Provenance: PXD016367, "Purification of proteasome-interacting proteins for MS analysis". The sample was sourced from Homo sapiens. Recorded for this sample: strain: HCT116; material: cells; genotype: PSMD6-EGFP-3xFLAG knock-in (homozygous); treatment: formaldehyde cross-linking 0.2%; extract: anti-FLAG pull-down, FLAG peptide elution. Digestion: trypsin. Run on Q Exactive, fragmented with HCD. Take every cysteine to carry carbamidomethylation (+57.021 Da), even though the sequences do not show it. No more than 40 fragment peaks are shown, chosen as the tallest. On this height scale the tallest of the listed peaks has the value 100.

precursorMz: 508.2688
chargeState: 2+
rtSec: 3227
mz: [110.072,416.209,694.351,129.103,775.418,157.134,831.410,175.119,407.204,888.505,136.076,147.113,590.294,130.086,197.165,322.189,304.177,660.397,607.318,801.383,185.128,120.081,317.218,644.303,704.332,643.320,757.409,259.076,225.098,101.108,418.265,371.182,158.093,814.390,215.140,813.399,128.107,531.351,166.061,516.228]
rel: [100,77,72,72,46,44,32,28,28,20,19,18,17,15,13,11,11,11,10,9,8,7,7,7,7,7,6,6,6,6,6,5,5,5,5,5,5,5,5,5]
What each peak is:
imm H: 110.072
y6^2: 416.209
y5: 694.351
a2: 157.134
y6: 831.410
y1: 175.119
y6-H2O^2: 407.204
y4-NH3: 590.294
b3: 322.189
b3-H2O: 304.177
y4: 607.318
b2: 185.128
int(HS): 225.098
y1-NH3: 158.093
y6-NH3: 814.390
int(LT): 215.140
y6-H2O: 813.399
Peptide matches:
- AIHSW[+31.9898]LTR, 0.85
PTMs: dioxidation on W5; Precursor mass error: -1.6 ppm; Bond coverage: 4 of 7; From protein: Proteasome subunit beta type-4 (PSMB4, P28070); Species: Homo sapiens; Neutral mass: 1014.523 Da